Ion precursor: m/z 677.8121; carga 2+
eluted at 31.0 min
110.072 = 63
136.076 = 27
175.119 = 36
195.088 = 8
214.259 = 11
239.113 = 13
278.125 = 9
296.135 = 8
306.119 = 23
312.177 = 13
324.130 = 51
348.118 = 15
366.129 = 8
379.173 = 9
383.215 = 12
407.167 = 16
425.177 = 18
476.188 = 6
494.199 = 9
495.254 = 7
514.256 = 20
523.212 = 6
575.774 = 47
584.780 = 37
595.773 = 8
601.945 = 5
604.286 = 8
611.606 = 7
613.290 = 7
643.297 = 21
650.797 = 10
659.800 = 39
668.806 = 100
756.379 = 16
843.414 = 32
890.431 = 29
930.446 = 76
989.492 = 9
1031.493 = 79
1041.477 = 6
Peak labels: 175.119 is y1 +R | 312.177 is y2 +H | 383.215 is y3 +A | 514.256 is y4 +M | 643.297 is y5 +E | 756.379 is y6 +L | 843.414 is y7 +S | 930.446 is y8 +S | 1031.493 is y9 +T | 584.780 is y10++ +H | 613.290 is y11++ +G | 324.130 is b3 +EGH | 425.177 is b4 +T | 575.774 is y10-H2O++ | 604.286 is y11-H2O++ | 306.119 is b3-H2O | 407.167 is b4-H2O | 494.199 is b5-H2O | 296.135 is a3 | 668.806 is precursor-H2O++ | 195.088 is internal-GH | 239.113 is internal-HT | 110.072 is H immonium
Best match: EGHTSSLEMAHR
Posterior probability: 0.99
Modified residues: none
Molecular formula: C54H87N19O20S
Mass error: +0.1 ppm
Explained intensity: 77%
Stretches of unproven order: none

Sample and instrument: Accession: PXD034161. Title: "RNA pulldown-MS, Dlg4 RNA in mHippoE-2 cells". Species sampled: Mus musculus. The sample: strain: mHippoE-2; material: hippocampal cell line lysate; extract: RNA pulldown, streptavidin-agarose, biotin elution. The sample was digested using trypsin. Instrument | Q Exactive HF.